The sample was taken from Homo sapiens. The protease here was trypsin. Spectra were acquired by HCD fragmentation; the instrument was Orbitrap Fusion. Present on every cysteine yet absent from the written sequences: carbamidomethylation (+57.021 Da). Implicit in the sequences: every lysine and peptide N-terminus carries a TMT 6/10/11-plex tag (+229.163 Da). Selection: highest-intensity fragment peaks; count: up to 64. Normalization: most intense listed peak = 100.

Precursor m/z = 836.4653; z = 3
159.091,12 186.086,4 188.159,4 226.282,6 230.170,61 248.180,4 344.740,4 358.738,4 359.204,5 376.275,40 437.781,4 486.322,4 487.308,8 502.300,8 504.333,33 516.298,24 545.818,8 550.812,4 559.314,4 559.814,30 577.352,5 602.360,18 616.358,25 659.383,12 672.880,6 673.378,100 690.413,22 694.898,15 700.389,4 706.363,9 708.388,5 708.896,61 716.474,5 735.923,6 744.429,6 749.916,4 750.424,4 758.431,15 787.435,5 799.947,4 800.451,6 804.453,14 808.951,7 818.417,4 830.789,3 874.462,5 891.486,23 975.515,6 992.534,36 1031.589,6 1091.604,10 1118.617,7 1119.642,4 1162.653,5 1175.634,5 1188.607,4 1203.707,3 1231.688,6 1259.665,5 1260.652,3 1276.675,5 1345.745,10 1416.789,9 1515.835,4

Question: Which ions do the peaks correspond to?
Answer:
159.091 Imm-W
186.086 int NA
230.170 whole tag
358.738 b2^2+
376.275 y1
486.322 y2-H2O
487.308 y2-NH3
504.333 y2
516.298 b4^2+
550.812 b5-H2O^2+
559.814 b5^2+
616.358 b6^2+
673.378 b7^2+
690.413 y3
700.389 b8-NH3^2+
708.896 b8^2+
716.474 b2
749.916 b9-NH3^2+
750.424 b9-NH3^2+ M+1
758.431 b9^2+
787.435 y4-NH3
799.947 b10-H2O^2+
800.451 b10-H2O^2+ M+1
804.453 y4
808.951 b10^2+
830.789 precursor-NH3^3+
874.462 y5-NH3
891.486 y5
975.515 y6-NH3
992.534 y6
1031.589 b4
1091.604 y7
1118.617 b5
1259.665 y9-NH3
1276.675 y9
1345.745 b7
1416.789 b8

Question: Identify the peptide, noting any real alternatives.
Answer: {"EKWESLNAVTSNWQK": "99%"}

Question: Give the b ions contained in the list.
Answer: b2, b4, b5, b6, b7, b8, b9 and b10.

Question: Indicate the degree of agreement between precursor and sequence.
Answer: That is an error of -1.9 ppm, since the calculated m/z is 836.4669.

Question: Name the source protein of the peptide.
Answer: Utrophin (UTRN, P46939), residues 2670 to 2684.

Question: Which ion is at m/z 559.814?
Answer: m/z 559.814 is identified as b5^2+, representing the first 5 residues (EKWES), charge 2+.